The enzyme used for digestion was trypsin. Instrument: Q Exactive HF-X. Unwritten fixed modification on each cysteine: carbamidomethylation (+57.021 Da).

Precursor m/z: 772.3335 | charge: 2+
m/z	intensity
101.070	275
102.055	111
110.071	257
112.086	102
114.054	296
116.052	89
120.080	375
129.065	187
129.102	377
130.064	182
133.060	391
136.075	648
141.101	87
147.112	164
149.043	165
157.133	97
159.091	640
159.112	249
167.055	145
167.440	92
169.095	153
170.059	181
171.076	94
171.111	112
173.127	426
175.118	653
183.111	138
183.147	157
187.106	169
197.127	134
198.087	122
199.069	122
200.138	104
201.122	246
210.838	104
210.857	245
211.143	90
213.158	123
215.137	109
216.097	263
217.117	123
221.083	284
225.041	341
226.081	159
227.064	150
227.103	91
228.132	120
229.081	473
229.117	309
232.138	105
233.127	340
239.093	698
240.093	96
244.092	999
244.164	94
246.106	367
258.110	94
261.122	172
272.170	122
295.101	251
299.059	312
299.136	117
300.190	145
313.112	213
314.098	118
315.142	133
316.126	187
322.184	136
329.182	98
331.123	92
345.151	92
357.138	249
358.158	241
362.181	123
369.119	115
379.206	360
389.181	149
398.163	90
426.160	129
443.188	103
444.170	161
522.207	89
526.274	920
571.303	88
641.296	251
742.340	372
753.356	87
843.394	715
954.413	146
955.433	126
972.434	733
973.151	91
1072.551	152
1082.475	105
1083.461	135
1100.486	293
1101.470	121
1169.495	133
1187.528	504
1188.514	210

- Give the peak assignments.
  Imm-Q at 101.07 | Imm-E at 102.06 | Imm-R-NH3 at 112.09 | b1 at 114.05 | Imm-F at 120.08 | y1 at 175.12 | b2 at 229.08 | int. DQS-H2O at 313.11 | y2 at 322.18 | int. DQS at 331.12 | b3 at 357.14 | y3-NH3 at 362.18 | y3 at 379.21 | b4-H2O at 426.16 | b4 at 444.17 | y4 at 526.27 | y5 at 641.30 | y6 at 742.34 | y7 at 843.39 | y8-H2O at 954.41 | y8 at 972.43 | y9-H2O at 1082.48 | y9-NH3 at 1083.46 | y9 at 1100.49 | y10 at 1187.53

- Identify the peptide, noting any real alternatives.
  [+42.0106]-ADQSQETTDFGFR
Assignment confidence: secure, 99%